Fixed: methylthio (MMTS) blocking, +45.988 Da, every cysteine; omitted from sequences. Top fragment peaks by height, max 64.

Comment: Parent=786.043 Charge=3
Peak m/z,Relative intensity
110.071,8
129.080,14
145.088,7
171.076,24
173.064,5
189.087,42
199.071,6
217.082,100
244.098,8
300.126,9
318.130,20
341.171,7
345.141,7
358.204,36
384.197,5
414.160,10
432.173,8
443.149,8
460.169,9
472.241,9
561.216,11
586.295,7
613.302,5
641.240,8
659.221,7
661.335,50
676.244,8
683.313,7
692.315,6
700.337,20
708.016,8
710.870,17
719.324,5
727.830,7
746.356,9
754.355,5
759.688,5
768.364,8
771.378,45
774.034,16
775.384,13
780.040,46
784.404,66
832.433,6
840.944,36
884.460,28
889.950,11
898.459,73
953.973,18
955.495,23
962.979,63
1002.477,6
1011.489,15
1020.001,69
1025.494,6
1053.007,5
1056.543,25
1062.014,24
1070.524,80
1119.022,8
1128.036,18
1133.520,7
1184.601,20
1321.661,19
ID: TDTNEDIFVHQTAIANNNPNK (firm)
Calculated mass: 2355.1091 Da
Residues whose order the peaks leave open: N17-K21
Peaks accounted for: 586.295 is y5, 700.337 is y6, 771.378 is y7, 884.460 is y8, 955.495 is y9, 1056.543 is y10, 1184.601 is y11, 1321.661 is y12, 661.335 is y12(2+), 710.870 is y13(2+), 784.404 is y14(2+), 840.944 is y15(2+), 898.459 is y16(2+), 962.979 is y17(2+), 1020.001 is y18(2+), 1070.524 is y19(2+), 1128.036 is y20(2+), 217.082 is b2, 318.130 is b3, 432.173 is b4, 561.216 is b5, 676.244 is b6, 683.313 is y6-NH3, 754.355 is y7-NH3, 832.433 is y15-NH3(2+), 889.950 is y16-NH3(2+), 953.973 is y17-H2O(2+), 1011.489 is y18-NH3(2+), 1062.014 is y19-NH3(2+), 199.071 is b2-H2O, 414.160 is b4-H2O, 659.221 is b6-NH3, 692.315 is b12-H2O(2+), 727.830 is b13-H2O(2+), 189.087 is a2, 780.040 is precursor-H2O(3+), 345.141 is int. TNE, 460.169 is int. DTNE, 110.071 is imm(H)

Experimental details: The origin of the sample is Heligmosomoides polygyrus bakeri. For digestion, trypsin was used. What were the spectra measured on? LTQ Orbitrap Elite.